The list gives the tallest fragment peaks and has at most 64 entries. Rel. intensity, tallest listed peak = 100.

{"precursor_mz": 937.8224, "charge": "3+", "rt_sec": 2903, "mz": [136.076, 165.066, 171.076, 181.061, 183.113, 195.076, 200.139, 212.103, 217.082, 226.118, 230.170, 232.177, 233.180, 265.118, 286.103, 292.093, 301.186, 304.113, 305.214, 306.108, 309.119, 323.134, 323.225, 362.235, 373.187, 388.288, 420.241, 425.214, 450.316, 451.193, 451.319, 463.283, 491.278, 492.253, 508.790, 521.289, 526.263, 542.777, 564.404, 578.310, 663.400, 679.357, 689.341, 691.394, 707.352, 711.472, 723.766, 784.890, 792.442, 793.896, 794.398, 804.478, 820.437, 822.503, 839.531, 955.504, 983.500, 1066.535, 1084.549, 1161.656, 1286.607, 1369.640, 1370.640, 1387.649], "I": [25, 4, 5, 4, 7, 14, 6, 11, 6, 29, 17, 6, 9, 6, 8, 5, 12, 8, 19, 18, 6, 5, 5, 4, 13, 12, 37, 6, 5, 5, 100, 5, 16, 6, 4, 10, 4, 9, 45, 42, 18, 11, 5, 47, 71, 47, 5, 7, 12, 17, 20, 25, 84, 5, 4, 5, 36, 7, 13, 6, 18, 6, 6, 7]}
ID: (+304.21)-GESELYTSDTVM(+15.99)QNPQFIK(+304.21)
Confidence: 0.90
Elemental formula: C111[13C]14H197N25[15N]4O41S | Precursor mass error: +5.7 ppm | Share of listed intensity explained: 65% | Measured neutral mass: 2810.445 Da | Order not shown by the fragments: S8-D9, V11-P15
Assignments: y1 +K(+304.21) (451.319) | y2 +I (564.404) | y3 +F (711.472) | y4 +Q (839.531) | b1 +(+304.21)-G (362.235) | b2 +E (491.278) | b3 +S (578.310) | b4 +E (707.352) | b5 +L (820.437) | b6 +Y (983.500) | b7 +T (1084.549) | b9 +SD (1286.607) | b10 +T (1387.649) | y4-17 (822.503) | y7-17 (1161.656) | b4-18 (689.341) | b7-18 (1066.535) | b10-18 (1369.640) | a2 (463.283) | a4 (679.357) | a5 (792.442) | a6 (955.504) | int(NP) (212.103) | int(ES) (217.082) | int(PQ) (226.118) | int(YT) (265.118) | int(TSD-18) (286.103) | int(TSD) (304.113) | int(PQF) (373.187) | immonium Y (136.076) | tag ion (305.214) | b10-18 13C (1370.640)

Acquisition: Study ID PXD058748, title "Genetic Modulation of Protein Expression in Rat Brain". Sampled organism(s): Rattus norvegicus. Sample conditions: material: whole brain. Proteins were cut into peptides with trypsin. Spectra were acquired by HCD fragmentation; the instrument was Orbitrap Fusion.